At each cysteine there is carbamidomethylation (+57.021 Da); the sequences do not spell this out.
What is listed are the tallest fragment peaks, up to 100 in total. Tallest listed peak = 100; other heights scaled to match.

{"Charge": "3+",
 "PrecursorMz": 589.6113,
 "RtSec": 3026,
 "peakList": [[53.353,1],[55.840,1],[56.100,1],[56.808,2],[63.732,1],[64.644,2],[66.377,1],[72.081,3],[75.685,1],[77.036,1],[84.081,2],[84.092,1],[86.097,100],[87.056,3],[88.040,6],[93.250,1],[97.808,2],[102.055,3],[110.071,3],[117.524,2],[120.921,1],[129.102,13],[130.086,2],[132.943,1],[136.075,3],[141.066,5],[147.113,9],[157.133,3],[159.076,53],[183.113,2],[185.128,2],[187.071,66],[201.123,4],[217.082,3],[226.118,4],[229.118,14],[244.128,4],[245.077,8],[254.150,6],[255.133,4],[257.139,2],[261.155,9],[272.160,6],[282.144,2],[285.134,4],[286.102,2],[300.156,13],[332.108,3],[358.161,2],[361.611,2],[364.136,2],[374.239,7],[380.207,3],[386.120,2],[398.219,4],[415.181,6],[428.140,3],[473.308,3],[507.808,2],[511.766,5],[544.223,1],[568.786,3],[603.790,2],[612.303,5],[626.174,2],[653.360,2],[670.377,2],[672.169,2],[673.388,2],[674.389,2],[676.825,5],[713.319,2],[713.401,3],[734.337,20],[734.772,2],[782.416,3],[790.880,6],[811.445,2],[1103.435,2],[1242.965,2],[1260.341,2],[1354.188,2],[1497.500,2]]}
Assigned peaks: immonium V (72.081) | immonium K-17 (84.081) | immonium L/I (86.097) | immonium N (87.056) | a1 (88.040) | immonium E (102.055) | immonium H (110.071) | y1-18 (129.102) | y1-17 (130.086) | y1 (147.113) | int(AL-28) (157.133) | a2 (159.076) | int(AL) (185.128) | b2 (187.071) | int(LD-28) (201.123) | int(ES) (217.082) | int(LD) (229.118) | y2-17 (244.128) | int(DE) (245.077) | y2 (261.155) | a3 (272.160) | b3-18 (282.144) | b3 (300.156) | int(DES) (332.108) | int(LDE) (358.161) | y3 (374.239) | b4 (415.181) | y4 (473.308) | y9^2 (511.766) | b5 (544.223) | y10^2 (568.786) | y11-17^2 (603.790) | y11^2 (612.303) | y6 (673.388) | y12^2 (676.825) | y13^2 (734.337) | y14^2 (790.880)
Candidates, best first:
1. DALDESNPDHAEVLNK (confidence 0.99)
PTMs: none | Calculated monoisotopic mass: 1765.8119 Da | Matched intensity: 80% | Bonds covered: 11 of 15 | Protein: NAD-specific glutamate dehydrogenase (CNAG_00879, J9VU39) | Protein positions: 396-411 | Measured neutral mass: 1765.812 Da | Order not fixed by the main ion series: D1-A2, P8-H10, A11-E12

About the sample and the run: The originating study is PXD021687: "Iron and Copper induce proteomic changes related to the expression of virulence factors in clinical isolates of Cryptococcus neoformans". The material is from Cryptococcus neoformans VNI. Digestion enzyme: trypsin. The mass spectrometer was Q Exactive HF.